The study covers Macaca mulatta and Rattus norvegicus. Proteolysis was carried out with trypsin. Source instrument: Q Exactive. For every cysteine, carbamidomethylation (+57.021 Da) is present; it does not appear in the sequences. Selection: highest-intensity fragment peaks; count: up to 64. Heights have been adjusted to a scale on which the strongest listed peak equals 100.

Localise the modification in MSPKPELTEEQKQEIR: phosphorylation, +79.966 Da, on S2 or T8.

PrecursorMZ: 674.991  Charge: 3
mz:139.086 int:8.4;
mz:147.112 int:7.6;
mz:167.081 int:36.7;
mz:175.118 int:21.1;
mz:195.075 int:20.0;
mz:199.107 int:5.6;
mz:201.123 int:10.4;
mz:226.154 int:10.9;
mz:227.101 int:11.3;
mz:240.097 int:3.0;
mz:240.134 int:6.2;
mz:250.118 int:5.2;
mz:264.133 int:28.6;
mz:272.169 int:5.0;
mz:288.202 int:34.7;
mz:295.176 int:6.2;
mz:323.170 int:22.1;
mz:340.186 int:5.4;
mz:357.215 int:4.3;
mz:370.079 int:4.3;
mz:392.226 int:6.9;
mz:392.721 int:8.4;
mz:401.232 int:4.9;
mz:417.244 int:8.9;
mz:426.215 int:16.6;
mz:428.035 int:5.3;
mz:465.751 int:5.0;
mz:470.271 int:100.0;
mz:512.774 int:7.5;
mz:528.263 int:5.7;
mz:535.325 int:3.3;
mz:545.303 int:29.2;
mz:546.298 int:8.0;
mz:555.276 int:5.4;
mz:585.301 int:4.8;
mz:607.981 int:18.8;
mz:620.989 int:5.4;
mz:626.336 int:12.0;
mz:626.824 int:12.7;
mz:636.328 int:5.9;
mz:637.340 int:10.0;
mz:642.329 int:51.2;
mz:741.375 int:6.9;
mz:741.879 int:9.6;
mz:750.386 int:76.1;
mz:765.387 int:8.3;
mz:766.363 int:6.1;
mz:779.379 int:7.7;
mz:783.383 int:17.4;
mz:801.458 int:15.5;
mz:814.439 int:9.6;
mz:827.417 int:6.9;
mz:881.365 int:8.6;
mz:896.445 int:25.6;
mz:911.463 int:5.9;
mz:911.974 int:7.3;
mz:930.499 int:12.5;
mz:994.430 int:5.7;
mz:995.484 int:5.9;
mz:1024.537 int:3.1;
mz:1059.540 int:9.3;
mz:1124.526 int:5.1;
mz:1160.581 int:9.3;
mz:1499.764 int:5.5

The modification must be on S2, not on T8, to fit y10^2 at 637.340, y12^2 at 750.386 and y13^2 at 814.439. The modification lies on S2, hence MS(ph)PKPELTEEQKQEIR.

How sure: near certain, 99%
Peak labels: y1 (175.118), y2 (288.202), y3 (417.244), y4 (545.303), y6 (801.458), y6^2 (401.232), y7 (930.499), y7^2 (465.751), y8 (1059.540), y9 (1160.581), y10^2 (637.340), y12 (1499.764), y12^2 (750.386), y13^2 (814.439), y6-18^2 (392.226), y6-17^2 (392.721), y12-18^2 (741.375), y12-17^2 (741.879), b4-98 (426.215), b7-98 (765.387), b9-98 (995.484), b10-98 (1124.526), p-98^3 (642.329), internal PE-28 (199.107), internal PK (226.154), internal PE (227.101), internal PEL (340.186)